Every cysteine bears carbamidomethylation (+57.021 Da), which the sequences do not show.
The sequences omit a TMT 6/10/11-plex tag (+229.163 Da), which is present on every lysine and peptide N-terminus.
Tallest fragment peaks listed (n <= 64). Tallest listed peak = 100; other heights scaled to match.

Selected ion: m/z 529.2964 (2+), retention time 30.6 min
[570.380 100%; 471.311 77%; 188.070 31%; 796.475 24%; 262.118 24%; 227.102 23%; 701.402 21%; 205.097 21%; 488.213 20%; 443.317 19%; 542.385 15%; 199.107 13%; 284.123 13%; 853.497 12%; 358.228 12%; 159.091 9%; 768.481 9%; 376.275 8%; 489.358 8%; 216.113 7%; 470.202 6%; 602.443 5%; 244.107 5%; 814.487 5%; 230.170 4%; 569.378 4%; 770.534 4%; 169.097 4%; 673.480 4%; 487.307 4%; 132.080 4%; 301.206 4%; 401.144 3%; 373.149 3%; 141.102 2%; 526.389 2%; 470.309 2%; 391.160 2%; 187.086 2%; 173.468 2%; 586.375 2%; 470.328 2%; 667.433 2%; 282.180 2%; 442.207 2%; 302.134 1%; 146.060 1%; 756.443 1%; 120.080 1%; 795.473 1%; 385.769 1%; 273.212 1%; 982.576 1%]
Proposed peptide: AGIVPEGW
Match probability: 99%
Modified residues: only the fixed ones
Formula: C47[13C]4H77N10[15N]O13
Calculated monoisotopic mass: 1056.5807 Da
Error: -2.3 ppm
Explained intensity: 76%
From protein: Glucoamylase (CTHT_0002240, G0RZA2)
Organism: Chaetomium thermophilum
Cleavage: one end was not made by the enzyme
Marked peaks:
159.09 imm. W
187.09 y1-H2O
199.11 internal PE-CO
205.10 y1
227.10 internal PE
230.17 whole tag
244.11 y2-H2O
262.12 y2
273.21 a1
284.12 internal PEG
301.21 b1
358.23 b2
373.15 y3-H2O
391.16 y3
443.32 a3
470.20 y4-H2O
471.31 b3
488.21 y4
542.39 a4
570.38 b4
667.43 b5
768.48 a6
796.48 b6
853.50 b7

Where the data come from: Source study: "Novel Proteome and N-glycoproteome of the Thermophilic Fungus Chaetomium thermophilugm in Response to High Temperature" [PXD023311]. Organism of origin: Thermochaetoides thermophila. Experimental condition: strain: CGMCC 3.17990; material: mycelium; medium: CCM medium; time: 3 days growth; temperature: 30, 50 and 55 °C mixed in one TMT set; fraction: 17. The protease used was trypsin. MS/MS on Q Exactive Plus, fragmentation by HCD.